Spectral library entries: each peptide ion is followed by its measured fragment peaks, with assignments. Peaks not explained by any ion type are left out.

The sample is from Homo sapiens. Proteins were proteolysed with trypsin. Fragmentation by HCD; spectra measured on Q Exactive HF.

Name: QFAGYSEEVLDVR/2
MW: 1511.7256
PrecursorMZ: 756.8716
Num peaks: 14
101.0719 22 a1
120.0812 30 F immonium
136.0761 47 Y immonium
175.1198 68 y1
248.1408 27 a2
274.1885 100 y2
330.1434 20 b3-NH3
387.1674 15 b4-NH3
730.4194 17 y6
747.8722 18 precursor-H2O++
859.4440 16 y7
946.4929 41 y8
1166.5557 28 y10
1237.6146 28 y11
Conf.: confident